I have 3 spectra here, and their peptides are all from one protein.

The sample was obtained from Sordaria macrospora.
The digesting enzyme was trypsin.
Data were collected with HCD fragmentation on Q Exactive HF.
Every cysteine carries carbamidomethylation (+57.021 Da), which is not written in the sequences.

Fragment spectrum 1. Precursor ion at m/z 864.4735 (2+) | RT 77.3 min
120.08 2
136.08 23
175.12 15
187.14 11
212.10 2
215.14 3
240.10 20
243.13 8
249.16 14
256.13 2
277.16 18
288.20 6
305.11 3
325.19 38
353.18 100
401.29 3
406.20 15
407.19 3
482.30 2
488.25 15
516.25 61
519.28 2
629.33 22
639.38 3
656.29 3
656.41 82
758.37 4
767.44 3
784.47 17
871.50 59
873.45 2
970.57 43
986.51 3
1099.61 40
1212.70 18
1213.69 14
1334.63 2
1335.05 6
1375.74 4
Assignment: (pyro)-QQIYLEVSQPSALLR, 99%
Fragment assignments:
120.08 2 none
136.08 23 imm Y
175.12 15 y1
187.14 11 none
212.10 2 a2
215.14 3 internal-LE-CO
240.10 20 b2
243.13 8 internal-LE
249.16 14 internal-IY-CO
256.13 2 internal-PSA
277.16 18 internal-IY
288.20 6 y2
305.11 3 none
325.19 38 a3
353.18 100 b3
401.29 3 y3
406.20 15 internal-YLE
407.19 3 none
482.30 2 none
488.25 15 a4
516.25 61 b4
519.28 2 internal-IYLE
629.33 22 b5
639.38 3 y6-NH3
656.29 3 none
656.41 82 y6
758.37 4 b6
767.44 3 y7-NH3
784.47 17 y7
871.50 59 y8
873.45 2 none
970.57 43 y9
986.51 3 none
1099.61 40 y10
1212.70 18 y11
1213.69 14 none
1334.63 2 none
1335.05 6 none
1375.74 4 none

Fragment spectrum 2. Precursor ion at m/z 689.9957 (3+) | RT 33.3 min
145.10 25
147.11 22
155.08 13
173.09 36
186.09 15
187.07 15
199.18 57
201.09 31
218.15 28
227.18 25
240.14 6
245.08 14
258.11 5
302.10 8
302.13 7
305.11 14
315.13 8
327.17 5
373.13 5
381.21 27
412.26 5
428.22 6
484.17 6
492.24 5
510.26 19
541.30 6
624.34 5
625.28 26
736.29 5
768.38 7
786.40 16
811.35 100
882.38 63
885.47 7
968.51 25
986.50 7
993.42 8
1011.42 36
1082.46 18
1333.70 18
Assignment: LLGQETSGVTAEAGEDEYAK, 99%
Fragment assignments:
145.10 25 internal-TA-CO
147.11 22 y1
155.08 13 internal-TA-H2O
173.09 36 internal-TA
186.09 15 internal-GQ
187.07 15 internal-GE
199.18 57 a2
201.09 31 internal-AE
218.15 28 y2
227.18 25 b2
240.14 6 none
245.08 14 internal-ED
258.11 5 internal-QE
302.10 8 internal-GED
302.13 7 internal-TAE
305.11 14 none
315.13 8 internal-GQE
327.17 5 none
373.13 5 internal-AGED
381.21 27 y3
412.26 5 b4
428.22 6 internal-LGQE
484.17 6 none
492.24 5 y4-H2O
510.26 19 y4
541.30 6 b5
624.34 5 b6-H2O
625.28 26 y5
736.29 5 none
768.38 7 b8-H2O
786.40 16 b8
811.35 100 y7
882.38 63 y8
885.47 7 b9
968.51 25 b10-H2O
986.50 7 b10
993.42 8 y9-H2O
1011.42 36 y9
1082.46 18 y10
1333.70 18 none

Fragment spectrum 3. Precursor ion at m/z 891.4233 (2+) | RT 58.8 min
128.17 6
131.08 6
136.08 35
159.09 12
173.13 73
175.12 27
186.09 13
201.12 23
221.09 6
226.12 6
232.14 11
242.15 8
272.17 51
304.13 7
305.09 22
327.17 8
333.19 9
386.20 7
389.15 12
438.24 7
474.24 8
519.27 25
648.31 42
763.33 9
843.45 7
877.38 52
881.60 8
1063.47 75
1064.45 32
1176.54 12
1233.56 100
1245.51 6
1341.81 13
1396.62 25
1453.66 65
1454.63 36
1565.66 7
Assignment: SLQGYGLWNDEWTGR, 90%
Fragment assignments:
128.17 6 none
131.08 6 none
136.08 35 imm Y
159.09 12 imm W
173.13 73 a2
175.12 27 y1
186.09 13 internal-QG
201.12 23 b2
221.09 6 internal-GY
226.12 6 none
232.14 11 y2
242.15 8 internal-LQ
272.17 51 none
304.13 7 none
305.09 22 none
327.17 8 none
333.19 9 y3
386.20 7 b4
389.15 12 none
438.24 7 none
474.24 8 none
519.27 25 y4
648.31 42 y5
763.33 9 y6
843.45 7 none
877.38 52 y7
881.60 8 none
1063.47 75 y8
1064.45 32 none
1176.54 12 y9
1233.56 100 y10
1245.51 6 none
1341.81 13 none
1396.62 25 y11
1453.66 65 y12
1454.63 36 none
1565.66 7 none

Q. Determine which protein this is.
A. Alpha-aminoadipate reductase (SMACR_01210, A0A8S8ZNX2).

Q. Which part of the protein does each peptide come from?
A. QQIYLEVSQPSALLR (114-128), LLGQETSGVTAEAGEDEYAK (708-727), SLQGYGLWNDEWTGR (802-816).

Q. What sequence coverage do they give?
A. Residues covered: 50; residues in the protein: 1147; coverage: 4%.